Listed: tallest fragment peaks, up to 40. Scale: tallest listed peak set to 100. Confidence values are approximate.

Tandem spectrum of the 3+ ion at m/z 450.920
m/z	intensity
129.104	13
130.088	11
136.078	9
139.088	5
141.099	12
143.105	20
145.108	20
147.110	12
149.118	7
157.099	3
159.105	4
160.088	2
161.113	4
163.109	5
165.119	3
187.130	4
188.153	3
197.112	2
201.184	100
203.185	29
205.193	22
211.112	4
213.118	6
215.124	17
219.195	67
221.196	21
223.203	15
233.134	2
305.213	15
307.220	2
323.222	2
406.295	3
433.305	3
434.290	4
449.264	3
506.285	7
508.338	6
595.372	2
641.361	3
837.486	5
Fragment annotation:
508.338,y2
595.372,y3
449.264,b2
506.285,b3
433.305,y1-H2O
434.290,y1-NH3
136.078,Imm-Y
305.213,cleaved tag
Rank 1: [iTRAQ8plex]-SGGYSSGK[iTRAQ8plex] 90%
Monoisotopic mass: 1349.7401 Da
Explained intensity: 10%
Bonds covered: 4 of 7
Species: Homo sapiens
Precursor neutral mass: 1349.738 Da

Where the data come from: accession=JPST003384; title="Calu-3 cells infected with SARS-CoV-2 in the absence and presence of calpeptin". Sample: Homo sapiens. Recorded for this sample: strain: Calu-3; material: cells. Protein digestion was performed with trypsin. Instrument: TripleTOF 5600.